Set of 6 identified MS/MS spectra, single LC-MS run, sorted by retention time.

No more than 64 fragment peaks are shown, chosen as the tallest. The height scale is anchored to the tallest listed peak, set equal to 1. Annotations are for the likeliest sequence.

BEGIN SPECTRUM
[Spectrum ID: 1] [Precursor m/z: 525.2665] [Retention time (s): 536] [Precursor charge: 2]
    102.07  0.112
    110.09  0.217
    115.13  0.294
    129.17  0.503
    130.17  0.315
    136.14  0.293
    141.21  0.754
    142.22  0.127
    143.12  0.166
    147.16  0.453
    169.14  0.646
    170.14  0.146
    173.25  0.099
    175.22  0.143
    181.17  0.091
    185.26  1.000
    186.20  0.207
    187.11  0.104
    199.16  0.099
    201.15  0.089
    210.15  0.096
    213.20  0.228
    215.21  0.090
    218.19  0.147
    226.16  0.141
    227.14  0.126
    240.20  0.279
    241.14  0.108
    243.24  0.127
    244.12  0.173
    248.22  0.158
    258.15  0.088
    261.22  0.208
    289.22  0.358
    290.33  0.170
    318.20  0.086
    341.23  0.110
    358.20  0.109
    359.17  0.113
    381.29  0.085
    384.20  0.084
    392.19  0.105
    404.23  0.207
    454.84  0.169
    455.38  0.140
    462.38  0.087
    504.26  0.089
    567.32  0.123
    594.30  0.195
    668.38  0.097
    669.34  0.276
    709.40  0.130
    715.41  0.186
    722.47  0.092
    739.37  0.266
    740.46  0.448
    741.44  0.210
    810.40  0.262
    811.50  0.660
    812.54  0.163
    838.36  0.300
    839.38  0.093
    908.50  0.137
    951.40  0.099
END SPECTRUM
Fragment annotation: 147.16 -> y_1, 218.19 -> y_2, 289.22 -> y_3, 404.23 -> y_4, 567.32 -> y_5, 668.38 -> y_6, 739.37 -> y_7, 810.40 -> y_8, 143.12 -> b_2, 240.20 -> b_3, 129.17 -> y_1-H2O, 201.15 -> y_2-NH3, 115.13 -> a_2, 136.14 -> Y immonium
Candidates:
  AAPAATYDAAK	confident
Formula: C46H72N12O16
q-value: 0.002

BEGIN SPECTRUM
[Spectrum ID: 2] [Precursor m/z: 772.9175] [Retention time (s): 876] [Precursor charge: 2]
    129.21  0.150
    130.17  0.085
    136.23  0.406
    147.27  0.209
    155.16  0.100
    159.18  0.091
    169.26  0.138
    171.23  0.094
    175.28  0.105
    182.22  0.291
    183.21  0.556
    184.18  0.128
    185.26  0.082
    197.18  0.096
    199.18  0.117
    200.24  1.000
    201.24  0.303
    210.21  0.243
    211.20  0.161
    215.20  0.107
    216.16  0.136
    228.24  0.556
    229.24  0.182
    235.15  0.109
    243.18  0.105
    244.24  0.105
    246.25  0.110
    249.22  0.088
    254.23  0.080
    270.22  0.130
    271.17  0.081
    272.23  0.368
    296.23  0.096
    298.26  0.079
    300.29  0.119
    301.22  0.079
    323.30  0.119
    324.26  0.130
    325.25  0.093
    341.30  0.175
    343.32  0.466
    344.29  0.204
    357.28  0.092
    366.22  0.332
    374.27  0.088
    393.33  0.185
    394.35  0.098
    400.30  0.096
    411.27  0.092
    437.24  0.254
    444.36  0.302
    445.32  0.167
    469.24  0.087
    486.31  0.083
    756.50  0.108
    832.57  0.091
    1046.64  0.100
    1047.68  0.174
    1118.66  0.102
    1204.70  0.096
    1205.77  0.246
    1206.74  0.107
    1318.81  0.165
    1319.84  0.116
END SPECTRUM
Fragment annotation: 147.27 -> y_1, 246.25 -> y_2, 343.32 -> y_3, 444.36 -> y_4, 1046.64 -> y_10, 1204.70 -> y_12, 228.24 -> b_2, 341.30 -> b_3, 129.21 -> y_1-H2O, 210.21 -> b_2-H2O, 323.30 -> b_3-H2O, 324.26 -> b_3-NH3, 411.27 -> b_4-NH3, 200.24 -> a_2, 400.30 -> a_4
Candidates:
  QVISASQSNSVTPVK	confident
Formula: C65H113N19O24
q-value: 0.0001

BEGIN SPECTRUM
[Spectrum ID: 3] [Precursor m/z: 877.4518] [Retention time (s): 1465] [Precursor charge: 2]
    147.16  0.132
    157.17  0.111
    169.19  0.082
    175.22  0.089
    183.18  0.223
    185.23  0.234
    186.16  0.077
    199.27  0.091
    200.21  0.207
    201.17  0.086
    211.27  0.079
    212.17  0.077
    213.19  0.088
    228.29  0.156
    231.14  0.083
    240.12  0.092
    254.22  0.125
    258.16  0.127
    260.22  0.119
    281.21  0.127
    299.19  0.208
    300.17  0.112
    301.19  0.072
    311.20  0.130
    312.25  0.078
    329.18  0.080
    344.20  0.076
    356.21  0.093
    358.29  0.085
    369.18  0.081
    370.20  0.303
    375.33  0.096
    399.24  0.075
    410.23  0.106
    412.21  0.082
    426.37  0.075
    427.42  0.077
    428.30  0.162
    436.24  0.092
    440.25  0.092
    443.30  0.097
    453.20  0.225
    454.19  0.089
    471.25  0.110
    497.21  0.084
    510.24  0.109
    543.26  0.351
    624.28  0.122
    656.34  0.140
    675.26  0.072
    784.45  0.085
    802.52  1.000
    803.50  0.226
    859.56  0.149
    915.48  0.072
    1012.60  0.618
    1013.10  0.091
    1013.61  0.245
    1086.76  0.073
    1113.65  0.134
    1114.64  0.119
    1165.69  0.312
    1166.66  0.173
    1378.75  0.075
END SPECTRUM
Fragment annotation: 147.16 -> y_1, 260.22 -> y_2, 375.33 -> y_3, 802.52 -> y_7, 915.48 -> y_8, 1012.60 -> y_9, 1113.65 -> y_10, 369.18 -> b_4, 358.29 -> y_3-NH3, 784.45 -> y_7-H2O, 183.18 -> b_2-H2O, 254.22 -> b_3-H2O, 624.28 -> b_7-NH3, 428.30 -> a_5, 803.50 -> y_7 isotope, 1114.64 -> y_10 isotope
Candidates:
  LSAPSNATPIPSNEDIK	confident
Formula: C75H124N20O28
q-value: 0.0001

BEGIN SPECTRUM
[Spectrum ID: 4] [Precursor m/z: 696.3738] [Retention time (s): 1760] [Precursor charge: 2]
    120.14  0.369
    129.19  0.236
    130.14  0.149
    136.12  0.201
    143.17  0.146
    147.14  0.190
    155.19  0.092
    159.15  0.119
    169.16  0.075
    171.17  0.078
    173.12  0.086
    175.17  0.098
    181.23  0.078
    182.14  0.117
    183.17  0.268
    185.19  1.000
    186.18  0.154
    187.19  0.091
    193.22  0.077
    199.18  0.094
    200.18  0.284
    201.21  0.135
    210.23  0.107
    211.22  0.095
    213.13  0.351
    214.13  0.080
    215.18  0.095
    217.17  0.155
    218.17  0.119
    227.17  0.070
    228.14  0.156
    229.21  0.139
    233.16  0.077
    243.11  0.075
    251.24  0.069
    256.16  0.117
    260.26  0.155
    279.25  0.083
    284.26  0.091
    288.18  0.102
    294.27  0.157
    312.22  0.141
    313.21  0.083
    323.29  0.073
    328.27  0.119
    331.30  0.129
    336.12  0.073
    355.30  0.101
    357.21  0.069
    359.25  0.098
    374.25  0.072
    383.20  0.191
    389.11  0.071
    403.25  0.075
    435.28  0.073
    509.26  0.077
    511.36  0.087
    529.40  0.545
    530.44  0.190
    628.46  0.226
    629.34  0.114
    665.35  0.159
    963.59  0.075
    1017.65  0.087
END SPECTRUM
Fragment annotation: 147.14 -> y_1, 218.17 -> y_2, 331.30 -> y_3, 529.40 -> y_5, 628.46 -> y_6, 963.59 -> y_9, 213.13 -> b_2, 328.27 -> b_3, 129.19 -> y_1-H2O, 200.18 -> y_2-H2O, 511.36 -> y_5-H2O, 185.19 -> a_2, 136.12 -> Y immonium, 530.44 -> y_5 isotope, 629.34 -> y_6 isotope
Candidates:
  VIDTGYDVPTLAK	confident
Formula: C63H102N14O21
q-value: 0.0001

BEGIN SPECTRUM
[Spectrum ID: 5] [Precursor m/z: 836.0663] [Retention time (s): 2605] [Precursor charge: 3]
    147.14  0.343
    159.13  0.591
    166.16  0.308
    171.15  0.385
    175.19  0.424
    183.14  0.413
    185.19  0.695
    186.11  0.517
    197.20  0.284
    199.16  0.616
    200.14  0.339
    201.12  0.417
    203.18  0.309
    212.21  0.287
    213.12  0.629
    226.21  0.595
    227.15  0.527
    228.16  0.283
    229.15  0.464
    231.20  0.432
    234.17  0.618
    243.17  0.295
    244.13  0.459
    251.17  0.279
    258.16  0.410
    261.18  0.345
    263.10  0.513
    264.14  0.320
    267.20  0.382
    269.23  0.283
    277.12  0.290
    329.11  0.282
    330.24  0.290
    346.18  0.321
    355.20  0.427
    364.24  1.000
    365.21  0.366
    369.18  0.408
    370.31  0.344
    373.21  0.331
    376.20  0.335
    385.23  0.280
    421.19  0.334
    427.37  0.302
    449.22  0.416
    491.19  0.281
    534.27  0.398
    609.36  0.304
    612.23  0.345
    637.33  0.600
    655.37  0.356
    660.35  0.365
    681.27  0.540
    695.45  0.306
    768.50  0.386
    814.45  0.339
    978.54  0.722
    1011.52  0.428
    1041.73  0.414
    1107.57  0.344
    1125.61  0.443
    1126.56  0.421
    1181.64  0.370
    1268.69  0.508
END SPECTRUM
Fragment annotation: 147.14 -> y_1, 234.17 -> y_2, 534.27 -> y_4, 681.27 -> y_5, 1011.52 -> y_8, 1181.64 -> y_10, 1268.69 -> y_11, 231.20 -> b_2, 655.37 -> b_6, 768.50 -> b_7, 1125.61 -> b_10, 213.12 -> b_2-H2O, 637.33 -> b_6-H2O, 203.18 -> a_2, 1107.57 -> b_10-H2O or y_9-NH3, 159.13 -> W immonium
Candidates:
  ETSSLHINNEISGIDNTFNWSK	confident
Formula: C108H164N30O39
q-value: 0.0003

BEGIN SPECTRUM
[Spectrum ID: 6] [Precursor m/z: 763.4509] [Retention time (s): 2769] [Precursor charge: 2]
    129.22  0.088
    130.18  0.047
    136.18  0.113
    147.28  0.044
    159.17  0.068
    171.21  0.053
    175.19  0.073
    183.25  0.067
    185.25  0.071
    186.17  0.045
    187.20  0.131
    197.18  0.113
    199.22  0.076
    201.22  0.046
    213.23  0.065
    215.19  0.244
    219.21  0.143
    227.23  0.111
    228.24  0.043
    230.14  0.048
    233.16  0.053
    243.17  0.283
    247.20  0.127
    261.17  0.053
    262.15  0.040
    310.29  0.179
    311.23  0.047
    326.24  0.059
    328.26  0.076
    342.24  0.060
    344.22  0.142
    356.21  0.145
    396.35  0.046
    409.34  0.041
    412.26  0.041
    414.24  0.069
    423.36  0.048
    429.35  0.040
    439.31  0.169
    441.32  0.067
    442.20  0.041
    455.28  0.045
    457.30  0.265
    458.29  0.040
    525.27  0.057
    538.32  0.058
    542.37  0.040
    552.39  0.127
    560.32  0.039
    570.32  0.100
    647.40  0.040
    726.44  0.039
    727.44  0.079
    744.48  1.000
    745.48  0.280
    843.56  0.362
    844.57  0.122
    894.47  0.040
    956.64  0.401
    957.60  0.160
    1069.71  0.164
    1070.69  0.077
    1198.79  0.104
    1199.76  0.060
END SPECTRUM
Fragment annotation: 175.19 -> y_1, 560.32 -> y_5, 647.40 -> y_6, 744.48 -> y_7, 843.56 -> y_8, 956.64 -> y_9, 1069.71 -> y_10, 1198.79 -> y_11, 215.19 -> b_2, 328.26 -> b_3, 457.30 -> b_4, 570.32 -> b_5, 441.32 -> y_4-H2O, 726.44 -> y_7-H2O, 727.44 -> y_7-NH3, 197.18 -> b_2-H2O, 310.29 -> b_3-H2O, 439.31 -> b_4-H2O, 552.39 -> b_5-H2O, 187.20 -> a_2, 429.35 -> a_4, 458.29 -> b_4 isotope, 745.48 -> y_7 isotope, 844.57 -> y_8 isotope, 957.60 -> y_9 isotope, 1070.69 -> y_10 isotope, 1199.76 -> y_11 isotope
Candidates:
  LTIEILVPSTQVGR	confident
Formula: C68H120N18O21
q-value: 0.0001

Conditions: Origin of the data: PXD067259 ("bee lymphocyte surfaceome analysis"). The sample was taken from Apis mellifera. Hemolymph hemocytes pelleted, washed with EDTA-DPBS or EDTA-ABC, cell-surface shaving with trypsin 1 h at 37°C, supernatant further digested 16 h, Omix tip cleanup; nano LC (uPAC column) on Orbitrap Exploris 240, 60 min DDA shotgun. Digested with trypsin. Fragmentation was carried out by HCD, with Orbitrap Exploris 240 as the instrument. Low-resolution MS/MS; allow 0.5 m/z on fragment masses.